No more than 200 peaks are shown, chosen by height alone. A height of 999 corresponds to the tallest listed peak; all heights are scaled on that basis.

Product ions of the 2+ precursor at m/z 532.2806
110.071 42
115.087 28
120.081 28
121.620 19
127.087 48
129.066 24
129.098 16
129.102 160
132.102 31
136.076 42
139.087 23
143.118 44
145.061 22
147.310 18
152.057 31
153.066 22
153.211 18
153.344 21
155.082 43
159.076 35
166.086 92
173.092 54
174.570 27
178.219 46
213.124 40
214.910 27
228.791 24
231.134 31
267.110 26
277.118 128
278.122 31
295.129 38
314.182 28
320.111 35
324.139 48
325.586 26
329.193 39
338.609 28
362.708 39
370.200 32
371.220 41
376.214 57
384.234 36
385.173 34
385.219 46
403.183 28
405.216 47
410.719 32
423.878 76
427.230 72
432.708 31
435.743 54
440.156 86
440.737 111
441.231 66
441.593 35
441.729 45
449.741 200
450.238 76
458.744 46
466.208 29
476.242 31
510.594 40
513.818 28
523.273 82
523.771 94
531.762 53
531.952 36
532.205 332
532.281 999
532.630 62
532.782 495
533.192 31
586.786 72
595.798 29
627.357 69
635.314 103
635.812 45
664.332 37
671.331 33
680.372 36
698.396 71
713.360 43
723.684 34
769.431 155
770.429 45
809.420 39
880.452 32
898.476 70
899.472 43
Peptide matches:
#1 QRVKDAAEF: confident, 99%
PTMs: none
Calculated mass: 1062.5458 Da
Share of listed intensity explained: 51%
Taxon: Homo sapiens
Neutral mass: 1062.547 Da
Order not fixed by the main ion series: Q1-V3, K4-D5
Fragment ions:
y1: 166.086
y2: 295.129
b3: 384.234
b5: 627.357
b5++: 314.182
b6: 698.396
b7: 769.431
b7++: 385.219
b8: 898.476
b8++: 449.741
y2-H2O: 277.118
b7-H2O++: 376.214
b8-H2O++: 440.737
b8-NH3++: 441.231
prec-H2O++: 523.273
prec-NH3++: 523.771
prec++: 532.281
Imm-F: 120.081
y2-H2O isotope: 278.122
b8-NH3++ isotope: 441.729
b8++ isotope: 450.238
prec++ isotope: 532.782
b7 isotope: 770.429
b8 isotope: 899.472

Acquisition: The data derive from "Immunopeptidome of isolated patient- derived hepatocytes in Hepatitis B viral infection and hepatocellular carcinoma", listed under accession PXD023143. The origin of the sample is Homo sapiens. Sample details: extract: HLA-I bound peptides (immunoprecipitation). No protease step here; the peptides were measured undigested. The fragmentation method was HCD, and the measurements were made on Orbitrap Fusion Lumos.